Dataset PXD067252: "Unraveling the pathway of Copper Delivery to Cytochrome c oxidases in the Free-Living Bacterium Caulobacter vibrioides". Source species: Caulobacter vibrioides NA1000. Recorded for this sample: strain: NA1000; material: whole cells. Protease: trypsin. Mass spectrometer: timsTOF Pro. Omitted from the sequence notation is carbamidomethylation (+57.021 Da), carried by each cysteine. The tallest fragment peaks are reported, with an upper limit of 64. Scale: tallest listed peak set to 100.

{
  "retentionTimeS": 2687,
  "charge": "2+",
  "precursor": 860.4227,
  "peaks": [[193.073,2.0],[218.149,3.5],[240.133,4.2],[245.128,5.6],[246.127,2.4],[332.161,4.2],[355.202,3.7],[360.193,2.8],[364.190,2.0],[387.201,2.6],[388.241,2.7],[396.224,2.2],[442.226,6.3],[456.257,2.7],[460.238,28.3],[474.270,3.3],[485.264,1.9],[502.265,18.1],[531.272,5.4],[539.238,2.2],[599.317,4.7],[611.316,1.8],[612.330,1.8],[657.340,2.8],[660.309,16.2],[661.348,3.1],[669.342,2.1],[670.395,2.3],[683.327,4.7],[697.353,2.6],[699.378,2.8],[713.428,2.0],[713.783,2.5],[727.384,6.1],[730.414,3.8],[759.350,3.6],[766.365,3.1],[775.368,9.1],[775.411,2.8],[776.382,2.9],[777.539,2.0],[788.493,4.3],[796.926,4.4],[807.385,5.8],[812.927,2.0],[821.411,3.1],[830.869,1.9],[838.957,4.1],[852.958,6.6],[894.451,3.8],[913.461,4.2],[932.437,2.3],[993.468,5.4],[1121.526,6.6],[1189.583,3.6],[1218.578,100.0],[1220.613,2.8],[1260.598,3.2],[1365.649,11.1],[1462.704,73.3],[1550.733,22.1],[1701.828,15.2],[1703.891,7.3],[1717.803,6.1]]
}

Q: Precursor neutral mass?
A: (m/z − 1.00728) × 2 = 1718.831 Da.

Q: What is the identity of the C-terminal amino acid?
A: That is lysine (K).

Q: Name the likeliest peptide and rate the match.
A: GLSPFPGAWFEAPSEK
Posterior probability: 99%

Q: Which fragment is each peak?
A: 1218.578 = y11, 1462.704 = y13, 460.238 = y4, 502.265 = b5, 660.309 = y6, 1365.649 = y12, 775.368 = y14²⁺, 1121.526 = y10, 442.226 = y4-H2O, 727.384 = b8, 807.385 = y7, 245.128 = internal PF, 531.272 = y5, 993.468 = y8, 683.327 = y12²⁺, 599.317 = b6, 913.461 = b9, 240.133 = b3-H2O, 332.161 = internal SPF, 355.202 = b4, 1189.583 = b11, 474.270 = a5, 1260.598 = b12, 766.365 = y14-H2O²⁺, 699.378 = a8

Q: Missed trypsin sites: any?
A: Zero missed sites.

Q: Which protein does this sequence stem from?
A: Methionyl-tRNA formyltransferase (fmt, B8GYF1), residues 226 to 241.

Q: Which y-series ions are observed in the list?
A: y4, y5, y6, y7, y8, y10, y11, y12, y13 and y14.